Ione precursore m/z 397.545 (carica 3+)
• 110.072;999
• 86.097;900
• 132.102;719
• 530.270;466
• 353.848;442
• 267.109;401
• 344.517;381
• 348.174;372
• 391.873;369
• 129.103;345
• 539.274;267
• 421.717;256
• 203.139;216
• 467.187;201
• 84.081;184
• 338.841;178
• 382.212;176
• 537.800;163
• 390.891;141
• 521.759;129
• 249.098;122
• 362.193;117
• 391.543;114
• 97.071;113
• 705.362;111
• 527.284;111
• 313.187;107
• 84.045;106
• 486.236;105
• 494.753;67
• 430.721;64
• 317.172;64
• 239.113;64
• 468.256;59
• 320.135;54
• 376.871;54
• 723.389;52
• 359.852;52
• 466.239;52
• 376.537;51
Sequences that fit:
1. HEAEKKHQAL | very likely
Mods: none; Molecular formula: C51H83N17O16; Calculated mass: 1189.6204 Da; Protein's organism: Homo sapiens
Fragment assignments: 110.07 is immonium H; 86.10 is immonium L/I; 132.10 is y1; 530.27 is b9++; 267.11 is b2; 391.87 is p-NH3+++; 421.72 is b7-H2O++; 203.14 is y2; 467.19 is b4; 84.08 is immonium K-NH3; 521.76 is b9-NH3++; 249.10 is b2-H2O; 362.19 is b6++; 391.54 is p-H2O+++; 705.36 is b6-H2O; 527.28 is y9++; 313.19 is y3-H2O; 84.05 is immonium E-H2O; 486.24 is b8-NH3++; 494.75 is b8++; 430.72 is b7++; 239.11 is a2; 468.26 is y4; 320.14 is b3-H2O

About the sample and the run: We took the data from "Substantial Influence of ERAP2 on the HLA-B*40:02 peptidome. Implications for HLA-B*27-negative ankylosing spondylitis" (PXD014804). Biological source: Homo sapiens. Digestion: none; peptides measured without protease treatment. Tandem mass spectra were obtained on Q Exactive by means of HCD fragmentation.